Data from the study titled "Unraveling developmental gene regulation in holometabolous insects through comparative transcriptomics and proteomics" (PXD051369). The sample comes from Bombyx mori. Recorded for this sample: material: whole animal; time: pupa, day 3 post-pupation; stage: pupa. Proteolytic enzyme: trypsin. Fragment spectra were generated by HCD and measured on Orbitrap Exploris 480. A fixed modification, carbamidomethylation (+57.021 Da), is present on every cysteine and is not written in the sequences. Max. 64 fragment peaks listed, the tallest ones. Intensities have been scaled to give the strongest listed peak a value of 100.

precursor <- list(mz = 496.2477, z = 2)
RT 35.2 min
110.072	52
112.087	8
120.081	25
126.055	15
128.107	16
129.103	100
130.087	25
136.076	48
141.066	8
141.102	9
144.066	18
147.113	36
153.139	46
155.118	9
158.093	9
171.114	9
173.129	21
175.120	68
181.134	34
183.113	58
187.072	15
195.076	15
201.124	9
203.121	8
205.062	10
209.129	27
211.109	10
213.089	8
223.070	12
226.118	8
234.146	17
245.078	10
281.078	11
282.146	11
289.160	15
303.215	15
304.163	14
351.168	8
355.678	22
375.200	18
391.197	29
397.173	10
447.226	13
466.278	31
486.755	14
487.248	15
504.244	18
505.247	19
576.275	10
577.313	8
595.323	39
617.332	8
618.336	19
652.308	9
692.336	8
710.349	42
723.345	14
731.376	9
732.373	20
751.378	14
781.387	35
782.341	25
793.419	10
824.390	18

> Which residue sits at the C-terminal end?
Arginine [R].

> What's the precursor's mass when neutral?
(m/z − 1.00728) × 2 = 990.481 Da.

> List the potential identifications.
(-17.03)-QVADEYKR
Confidence: secure, 99%

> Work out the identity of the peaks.
175.120 y(1) +R; 303.215 y(2) +K; 466.278 y(3) +Y; 595.323 y(4) +E; 710.349 y(5) +D; 355.678 y(5) 2+; 781.387 y(6) +A; 391.197 y(6) 2+; 211.109 b(2) +(-17.03)-QV; 282.146 b(3) +A; 397.173 b(4) +D; 158.093 y(1)-NH3; 577.313 y(4)-H2O; 289.160 y(4)-H2O 2+; 692.336 y(5)-H2O; 183.113 a(2); 112.087 Imm-R-NH3; 136.076 Imm-Y

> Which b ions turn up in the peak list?
b2, b3 and b4.